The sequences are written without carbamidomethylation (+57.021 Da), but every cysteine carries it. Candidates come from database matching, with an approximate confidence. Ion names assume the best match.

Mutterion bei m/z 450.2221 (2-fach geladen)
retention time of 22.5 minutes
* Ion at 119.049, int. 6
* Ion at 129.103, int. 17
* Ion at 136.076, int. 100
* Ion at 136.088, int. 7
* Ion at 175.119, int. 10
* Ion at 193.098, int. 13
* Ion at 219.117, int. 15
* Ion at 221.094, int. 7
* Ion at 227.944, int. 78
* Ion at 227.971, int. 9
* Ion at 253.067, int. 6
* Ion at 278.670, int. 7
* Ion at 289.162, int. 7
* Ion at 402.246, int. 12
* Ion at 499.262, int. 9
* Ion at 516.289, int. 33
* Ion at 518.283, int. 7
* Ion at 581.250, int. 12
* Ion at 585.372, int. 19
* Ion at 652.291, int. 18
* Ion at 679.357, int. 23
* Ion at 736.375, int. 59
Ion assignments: 136.076 imm. Y, 175.119 y1, 193.098 a2, 221.094 b2, 289.162 y2, 402.246 y3, 499.262 y4-NH3, 516.289 y4, 679.357 y5, 736.375 y6
Candidate: YGYNINR 0.99
Mods: none
Formula: C40H58N12O12
Calculated mass: 898.4297 Da
Precursor mass error: -0.1 ppm
Matched intensity: 58%
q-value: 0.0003
Species: Heterocephalus glaber
Residues the ladder does not order: none

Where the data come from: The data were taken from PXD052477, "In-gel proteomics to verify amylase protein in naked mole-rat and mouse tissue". The study's record names Mus musculus and Heterocephalus glaber. Recorded for this sample: extract: in-gel tryptic digest. Peptides were generated by digestion with trypsin. Recorded with HCD fragmentation (instrument: Orbitrap Exploris 480).